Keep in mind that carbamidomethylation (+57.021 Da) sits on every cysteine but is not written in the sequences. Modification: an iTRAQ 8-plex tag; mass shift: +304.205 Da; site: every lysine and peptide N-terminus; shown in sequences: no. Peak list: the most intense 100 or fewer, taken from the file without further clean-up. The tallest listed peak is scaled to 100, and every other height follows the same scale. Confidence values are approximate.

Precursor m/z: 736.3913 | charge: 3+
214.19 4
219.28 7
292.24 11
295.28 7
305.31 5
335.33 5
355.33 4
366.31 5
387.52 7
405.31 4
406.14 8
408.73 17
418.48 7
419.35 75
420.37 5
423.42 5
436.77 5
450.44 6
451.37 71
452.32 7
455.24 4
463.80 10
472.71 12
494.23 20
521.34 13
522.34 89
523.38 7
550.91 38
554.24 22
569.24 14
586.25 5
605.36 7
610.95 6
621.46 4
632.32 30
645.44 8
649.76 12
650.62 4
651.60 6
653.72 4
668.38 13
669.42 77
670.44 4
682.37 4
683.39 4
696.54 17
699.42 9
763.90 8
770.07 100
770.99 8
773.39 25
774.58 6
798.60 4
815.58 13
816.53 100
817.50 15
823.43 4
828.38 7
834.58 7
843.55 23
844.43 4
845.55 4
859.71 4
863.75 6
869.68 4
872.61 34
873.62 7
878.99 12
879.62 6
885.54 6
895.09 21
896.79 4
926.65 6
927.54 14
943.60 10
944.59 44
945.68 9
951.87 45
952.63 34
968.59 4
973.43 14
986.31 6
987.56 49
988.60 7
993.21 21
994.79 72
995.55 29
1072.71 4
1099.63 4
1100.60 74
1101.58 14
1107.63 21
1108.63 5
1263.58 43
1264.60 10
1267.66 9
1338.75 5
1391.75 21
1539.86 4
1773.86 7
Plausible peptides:
1. NPEQVDLYQFM[Oxidation]AK (prob. 99%)
Monoisotopic mass: 2206.1554 Da | Error: -1.5 ppm | Explained intensity: 68% | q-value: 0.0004 | Observed mass: 2206.152 Da | Order taken from the database: P2-E3
What each peak is: 816.53: y4; 770.07: b10(2+); 522.34: y2; 669.42: y3; 419.35: b1; 1100.60: b7; 451.37: y1; 987.56: b6; 944.59: y5; 1263.58: b8; 550.91: b7(2+); 872.61: b5; 632.32: b8(2+); 773.39: b4; 843.55: b11(2+); 554.24: y6(2+); 1107.63: y6; 895.09: y12(2+); 1391.75: b9; 494.23: b6(2+); 696.54: b9(2+); 408.73: y4(2+); 817.50: y4 isotope; 1101.58: b7 isotope; 927.54: y5-17; 668.38: y8(2+); 878.99: b12(2+); 472.71: y5(2+); 1264.60: b8 isotope; 945.68: y5 isotope; 645.44: b3; 988.60: b6 isotope; 452.32: y1 isotope; 834.58: b11-18(2+); 523.38: y2 isotope; 873.62: b5 isotope; 610.95: y7(2+); 774.58: b4 isotope; 335.33: y3(2+); 420.37: b1 isotope; 1108.63: y6 isotope; 670.44: y3 isotope

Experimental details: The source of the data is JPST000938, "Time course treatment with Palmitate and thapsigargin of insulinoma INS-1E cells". Sample species: Rattus rattus. Sample conditions: material: INS-1E insulinoma cells; strain: INS-1E. Peptides were generated by digestion with trypsin. The instrument in this experiment was LTQ Orbitrap Velos; ions were fragmented by CID. Fragments were measured at unit resolution, so match them within 0.5 m/z.